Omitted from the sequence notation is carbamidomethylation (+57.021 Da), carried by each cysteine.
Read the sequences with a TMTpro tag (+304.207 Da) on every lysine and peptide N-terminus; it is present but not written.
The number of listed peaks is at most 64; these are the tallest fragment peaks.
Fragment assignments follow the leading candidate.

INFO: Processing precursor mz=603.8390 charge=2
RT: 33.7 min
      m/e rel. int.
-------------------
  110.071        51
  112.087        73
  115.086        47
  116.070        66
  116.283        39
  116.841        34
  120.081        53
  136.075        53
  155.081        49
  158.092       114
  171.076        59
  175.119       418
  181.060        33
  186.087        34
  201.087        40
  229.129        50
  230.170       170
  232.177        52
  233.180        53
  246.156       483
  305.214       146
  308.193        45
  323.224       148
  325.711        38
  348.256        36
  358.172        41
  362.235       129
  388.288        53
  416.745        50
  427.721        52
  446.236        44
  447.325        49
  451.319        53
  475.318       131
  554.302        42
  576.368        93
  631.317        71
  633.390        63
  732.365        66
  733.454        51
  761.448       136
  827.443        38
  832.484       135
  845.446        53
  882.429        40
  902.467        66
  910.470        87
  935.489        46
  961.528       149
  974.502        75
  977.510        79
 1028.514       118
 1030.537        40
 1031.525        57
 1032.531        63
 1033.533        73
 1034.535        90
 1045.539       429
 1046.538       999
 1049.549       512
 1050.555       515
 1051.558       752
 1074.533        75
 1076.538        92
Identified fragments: 112.087 [immonium R-NH3] | 158.092 [y1-NH3] | 175.119 [y1] | 229.129 [y2-NH3] | 246.156 [y2] | 305.214 [intact tag] | 358.172 [y3-NH3] | 362.235 [b1] | 446.236 [y4] | 447.325 [a2] | 475.318 [b2] | 576.368 [b3] | 631.317 [y6] | 633.390 [b4] | 732.365 [y7] | 733.454 [a5] | 761.448 [b5] | 827.443 [y8-H2O] | 832.484 [b6] | 845.446 [y8] | 961.528 [b7]
Call: GLTGQAEAR
Estimated confidence: near certain, 99%
PTMs: only the fixed ones | Theoretical neutral mass: 1205.6689 Da | Bond coverage: 8 of 8 | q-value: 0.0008 | Source protein: Ubiquitin thioesterase OTU1 (YOD1, Q5VVQ6) | Residues: 326-334 | Protein's organism: Homo sapiens | Neutral mass: 1205.663 Da

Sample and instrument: The sample was obtained from Homo sapiens. The protein sample was treated with trypsin for digestion. Which instrument and fragmentation? Orbitrap Exploris 480 and HCD.